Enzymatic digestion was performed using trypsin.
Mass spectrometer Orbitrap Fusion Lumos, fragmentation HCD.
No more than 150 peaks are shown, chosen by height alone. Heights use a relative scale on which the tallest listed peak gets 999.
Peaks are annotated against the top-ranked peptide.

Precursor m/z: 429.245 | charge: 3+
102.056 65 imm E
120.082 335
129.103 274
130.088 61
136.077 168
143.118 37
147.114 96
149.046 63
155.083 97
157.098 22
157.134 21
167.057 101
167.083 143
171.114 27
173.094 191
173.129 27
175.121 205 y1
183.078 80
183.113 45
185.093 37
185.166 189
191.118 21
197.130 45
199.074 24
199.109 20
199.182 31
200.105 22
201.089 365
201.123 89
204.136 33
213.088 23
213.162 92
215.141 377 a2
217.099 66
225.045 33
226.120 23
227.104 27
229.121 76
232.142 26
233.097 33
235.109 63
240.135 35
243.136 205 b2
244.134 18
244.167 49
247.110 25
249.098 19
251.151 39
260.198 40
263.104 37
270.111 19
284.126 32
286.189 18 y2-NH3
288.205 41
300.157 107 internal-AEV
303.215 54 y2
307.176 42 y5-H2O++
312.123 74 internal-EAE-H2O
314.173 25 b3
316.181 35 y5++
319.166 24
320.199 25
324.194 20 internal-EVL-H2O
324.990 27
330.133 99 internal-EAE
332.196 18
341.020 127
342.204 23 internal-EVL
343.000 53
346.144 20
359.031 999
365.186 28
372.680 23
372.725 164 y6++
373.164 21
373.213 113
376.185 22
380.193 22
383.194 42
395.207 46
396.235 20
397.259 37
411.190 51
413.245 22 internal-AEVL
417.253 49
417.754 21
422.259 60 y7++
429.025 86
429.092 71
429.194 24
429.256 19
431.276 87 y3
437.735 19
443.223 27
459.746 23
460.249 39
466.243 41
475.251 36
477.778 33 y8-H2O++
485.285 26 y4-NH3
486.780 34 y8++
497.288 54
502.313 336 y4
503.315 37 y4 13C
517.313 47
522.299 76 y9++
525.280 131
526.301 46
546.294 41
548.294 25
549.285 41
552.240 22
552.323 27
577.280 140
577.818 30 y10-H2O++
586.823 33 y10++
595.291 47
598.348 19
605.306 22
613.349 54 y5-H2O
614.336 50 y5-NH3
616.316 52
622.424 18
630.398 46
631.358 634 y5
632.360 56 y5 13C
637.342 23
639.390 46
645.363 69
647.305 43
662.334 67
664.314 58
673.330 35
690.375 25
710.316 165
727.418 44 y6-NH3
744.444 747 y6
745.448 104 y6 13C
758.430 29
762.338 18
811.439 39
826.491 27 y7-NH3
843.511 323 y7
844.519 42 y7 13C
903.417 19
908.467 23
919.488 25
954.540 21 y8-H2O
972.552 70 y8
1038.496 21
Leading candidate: LEAEVLEAQKR, high
Mods: none
Calculated mass: 1284.7038 Da
Bonds covered: 10 of 10
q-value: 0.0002
Neutral mass: 1284.713 Da
Order not fixed by the main ion series: none
Probably mixed in: EMTNGDLEHLK, 3+, precursor 429.54. Ions: 147.114 (y1), 260.198 (y2), 397.259 (y3), 526.301 (y4), 639.390 (y5), 811.439 (y7)